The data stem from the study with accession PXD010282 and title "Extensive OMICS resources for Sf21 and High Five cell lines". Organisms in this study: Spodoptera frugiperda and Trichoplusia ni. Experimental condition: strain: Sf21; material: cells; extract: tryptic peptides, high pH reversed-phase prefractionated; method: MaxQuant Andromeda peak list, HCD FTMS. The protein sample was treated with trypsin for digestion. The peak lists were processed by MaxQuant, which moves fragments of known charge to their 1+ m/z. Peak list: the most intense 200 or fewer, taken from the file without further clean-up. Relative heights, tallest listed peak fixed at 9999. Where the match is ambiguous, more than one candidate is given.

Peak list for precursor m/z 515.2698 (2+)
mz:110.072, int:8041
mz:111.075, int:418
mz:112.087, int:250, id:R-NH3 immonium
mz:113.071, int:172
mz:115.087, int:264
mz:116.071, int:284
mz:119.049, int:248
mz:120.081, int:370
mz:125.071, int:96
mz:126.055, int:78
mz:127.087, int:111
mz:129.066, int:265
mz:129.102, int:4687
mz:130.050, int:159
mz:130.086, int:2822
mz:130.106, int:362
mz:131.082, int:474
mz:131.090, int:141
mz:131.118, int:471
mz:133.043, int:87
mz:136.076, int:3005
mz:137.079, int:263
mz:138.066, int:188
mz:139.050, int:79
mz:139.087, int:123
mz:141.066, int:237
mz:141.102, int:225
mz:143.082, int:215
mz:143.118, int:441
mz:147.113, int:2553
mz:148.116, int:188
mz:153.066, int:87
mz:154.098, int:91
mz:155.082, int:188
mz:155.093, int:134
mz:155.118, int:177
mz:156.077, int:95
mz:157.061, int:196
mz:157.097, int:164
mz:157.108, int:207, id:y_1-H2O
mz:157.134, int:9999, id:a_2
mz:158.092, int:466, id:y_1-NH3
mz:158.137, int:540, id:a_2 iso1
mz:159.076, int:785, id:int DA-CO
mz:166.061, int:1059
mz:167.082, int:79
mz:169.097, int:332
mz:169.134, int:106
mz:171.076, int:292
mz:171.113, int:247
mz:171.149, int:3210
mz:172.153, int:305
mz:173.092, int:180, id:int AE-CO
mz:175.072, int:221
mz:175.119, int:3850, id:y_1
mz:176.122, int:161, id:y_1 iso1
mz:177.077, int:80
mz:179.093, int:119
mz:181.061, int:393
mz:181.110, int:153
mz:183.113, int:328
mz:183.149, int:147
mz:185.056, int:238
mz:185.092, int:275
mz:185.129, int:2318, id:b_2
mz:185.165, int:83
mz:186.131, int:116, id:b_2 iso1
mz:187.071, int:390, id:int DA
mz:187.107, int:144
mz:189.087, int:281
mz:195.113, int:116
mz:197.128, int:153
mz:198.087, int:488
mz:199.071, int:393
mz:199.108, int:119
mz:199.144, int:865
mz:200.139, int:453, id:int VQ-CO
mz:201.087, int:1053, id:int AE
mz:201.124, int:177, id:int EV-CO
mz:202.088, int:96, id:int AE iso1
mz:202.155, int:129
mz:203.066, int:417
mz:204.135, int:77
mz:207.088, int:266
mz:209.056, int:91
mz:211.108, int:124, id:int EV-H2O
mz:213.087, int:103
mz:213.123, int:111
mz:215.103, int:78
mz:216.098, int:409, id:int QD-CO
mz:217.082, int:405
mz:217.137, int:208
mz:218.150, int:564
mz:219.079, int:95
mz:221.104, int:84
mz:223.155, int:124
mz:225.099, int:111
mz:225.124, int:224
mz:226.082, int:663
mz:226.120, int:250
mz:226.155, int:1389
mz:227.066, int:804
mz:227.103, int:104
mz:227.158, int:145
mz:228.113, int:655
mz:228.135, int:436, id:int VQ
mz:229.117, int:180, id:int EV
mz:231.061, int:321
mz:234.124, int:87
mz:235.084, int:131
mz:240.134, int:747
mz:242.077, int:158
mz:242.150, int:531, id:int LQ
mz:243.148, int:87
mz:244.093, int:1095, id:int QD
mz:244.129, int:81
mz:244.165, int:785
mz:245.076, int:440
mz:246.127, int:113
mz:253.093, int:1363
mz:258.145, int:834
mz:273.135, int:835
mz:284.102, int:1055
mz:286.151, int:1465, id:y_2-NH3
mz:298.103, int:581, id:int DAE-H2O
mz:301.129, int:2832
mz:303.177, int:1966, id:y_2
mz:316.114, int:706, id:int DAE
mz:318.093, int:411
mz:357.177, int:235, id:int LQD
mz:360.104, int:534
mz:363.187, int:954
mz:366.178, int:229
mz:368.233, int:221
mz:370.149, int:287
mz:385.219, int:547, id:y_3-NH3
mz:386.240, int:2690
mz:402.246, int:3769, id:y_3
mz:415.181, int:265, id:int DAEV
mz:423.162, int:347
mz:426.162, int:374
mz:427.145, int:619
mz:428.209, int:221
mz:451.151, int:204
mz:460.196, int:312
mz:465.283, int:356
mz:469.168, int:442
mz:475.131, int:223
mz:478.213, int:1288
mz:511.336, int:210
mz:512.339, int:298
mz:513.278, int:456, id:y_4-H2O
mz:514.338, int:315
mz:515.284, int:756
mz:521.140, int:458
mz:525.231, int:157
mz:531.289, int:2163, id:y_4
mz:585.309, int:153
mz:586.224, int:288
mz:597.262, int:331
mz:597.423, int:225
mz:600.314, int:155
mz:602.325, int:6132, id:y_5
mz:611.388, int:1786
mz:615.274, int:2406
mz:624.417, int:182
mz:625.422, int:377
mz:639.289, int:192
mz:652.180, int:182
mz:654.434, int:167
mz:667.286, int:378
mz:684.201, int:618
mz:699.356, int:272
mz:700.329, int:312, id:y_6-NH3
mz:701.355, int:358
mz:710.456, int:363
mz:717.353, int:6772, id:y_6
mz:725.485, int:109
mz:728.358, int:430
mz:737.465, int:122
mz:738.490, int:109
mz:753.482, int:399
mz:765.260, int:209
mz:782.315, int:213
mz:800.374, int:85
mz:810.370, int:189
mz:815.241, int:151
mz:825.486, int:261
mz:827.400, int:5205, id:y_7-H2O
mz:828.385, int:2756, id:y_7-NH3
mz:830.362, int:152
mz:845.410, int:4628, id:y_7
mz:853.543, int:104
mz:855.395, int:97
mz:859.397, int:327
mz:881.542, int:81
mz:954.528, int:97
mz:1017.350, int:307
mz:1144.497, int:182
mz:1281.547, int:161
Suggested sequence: ALQDAEVQR, probability 99%
Modified residues: none
Calculated monoisotopic mass: 1028.5251 Da
Precursor error: -0.0 ppm
Matched intensity: 44%
Cleavages seen: 7 of 8
Observed mass: 1028.525 Da
Order not fixed by the main ion series: A1-L2